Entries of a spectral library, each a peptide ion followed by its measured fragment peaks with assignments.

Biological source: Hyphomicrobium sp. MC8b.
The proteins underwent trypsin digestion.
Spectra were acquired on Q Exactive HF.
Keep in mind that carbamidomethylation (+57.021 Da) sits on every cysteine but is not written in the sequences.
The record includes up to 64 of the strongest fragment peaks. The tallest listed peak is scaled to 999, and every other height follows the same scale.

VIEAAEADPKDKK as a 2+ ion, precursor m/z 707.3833
102.055 22 immonium E
129.102 200 y1-H2O
130.086 38 y1-NH3
147.113 65 y1
148.270 20
173.092 30 internal EA-CO
185.165 999 a2
201.086 147 internal EA
213.160 433 b2
215.139 21 internal IE-CO
226.118 41
226.155 274 internal PK
242.152 22
243.134 76 internal IE
244.130 30 internal KD
272.124 104 internal EAA
275.207 164 y2
300.154 21
314.171 70 internal IEA
341.183 149 internal DPK
342.203 202 b3
353.181 24
371.194 35
372.221 28 y3-H2O
390.235 88 y3
413.241 80 b4
469.277 213 internal PKDK
484.275 37 b5
487.289 39
536.785 27 y10^2
597.371 109 y5-H2O
601.307 22 y11^2
615.383 955 y5
727.329 25
730.410 70 y6
798.358 31
801.446 86 y7
927.409 29
930.490 129 y8
1001.532 150 y9
1055.505 34
1072.564 150 y10
1183.585 33
1201.603 222 y11
P(correct): 0.99

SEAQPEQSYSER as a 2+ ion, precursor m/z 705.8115
101.071 84 immonium Q
102.056 15 immonium E
110.072 12
112.087 13 immonium R-NH3
115.087 38
126.055 31
129.066 15
129.103 13
136.075 13 immonium Y
147.076 19
154.050 77
158.092 38 y1-NH3
171.076 65
175.119 316 y1
181.097 12
183.076 69
189.087 291 a2
198.123 13 internal QP-CO
199.070 31 b2-H2O
199.108 49 internal PE-CO
200.103 107 internal AQ
217.082 646 b2
226.096 15
226.119 267 internal QP
227.102 80 internal PE
262.156 12
270.108 31 b3-H2O
287.135 15 y2-NH3
288.119 169 b3
304.161 13 y2
305.104 17
311.135 12
322.188 14
355.161 72 internal QPE
366.178 12
373.187 80 y3-H2O
384.187 34
390.213 12
391.193 50 y3
416.186 13
424.183 13
442.193 20 internal PEQS
487.269 47
498.225 44 y8^2
513.246 79
530.272 372
547.303 65
553.250 60 y9-H2O^2
641.283 96 y5
675.359 37
687.368 13
688.344 46
752.332 42
769.350 158 y6
769.497 19
880.394 11
881.378 11
898.391 69 y7
977.431 49 y8-H2O
978.421 47 y8-NH3
995.443 999 y8
1106.482 15 y9-NH3
1123.498 17 y9
1194.545 55 y10
P(correct): 0.99